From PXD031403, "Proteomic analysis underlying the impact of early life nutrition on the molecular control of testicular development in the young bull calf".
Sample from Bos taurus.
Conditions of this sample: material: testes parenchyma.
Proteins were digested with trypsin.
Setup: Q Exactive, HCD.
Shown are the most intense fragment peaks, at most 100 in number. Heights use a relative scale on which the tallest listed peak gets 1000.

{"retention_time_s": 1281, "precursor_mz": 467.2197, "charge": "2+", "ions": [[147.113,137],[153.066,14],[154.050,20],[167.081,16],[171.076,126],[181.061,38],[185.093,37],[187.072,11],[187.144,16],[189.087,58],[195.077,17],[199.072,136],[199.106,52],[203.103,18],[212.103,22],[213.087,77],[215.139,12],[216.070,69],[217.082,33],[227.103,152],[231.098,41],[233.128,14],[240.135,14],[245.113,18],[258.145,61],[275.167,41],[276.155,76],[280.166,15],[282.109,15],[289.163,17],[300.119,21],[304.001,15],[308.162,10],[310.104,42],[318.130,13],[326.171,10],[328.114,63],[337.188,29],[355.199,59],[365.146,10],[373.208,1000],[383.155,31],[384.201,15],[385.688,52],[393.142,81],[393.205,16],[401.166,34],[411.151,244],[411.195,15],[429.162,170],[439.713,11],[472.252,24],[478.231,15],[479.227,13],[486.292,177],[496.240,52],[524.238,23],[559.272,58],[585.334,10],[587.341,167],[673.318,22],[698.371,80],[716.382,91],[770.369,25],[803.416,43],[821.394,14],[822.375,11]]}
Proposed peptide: YPNPEEGK
Match probability: 85%
PTMs: none; Formula: C41H60N10O15; Monoisotopic mass: 932.4240 Da; Intensity explained: 7%; From protein: PGM2 protein (PGM2, A6QQ11); Organism: Bos taurus; Order not fixed by the main ion series: P4-G7
Identified fragments: y1 = 147.113 | a2 = 233.128 | y7^2 = 385.688 | y5 = 559.272 | y6 = 673.318 | y7 = 770.369
Likely interfering peptide: ESETLPEK, 2+, precursor 466.73. Ions: b2 = 217.082 | y2 = 276.155 | y3 = 373.208 | y4 = 486.292 | y5 = 587.341 | y6 = 716.382 | y7 = 803.416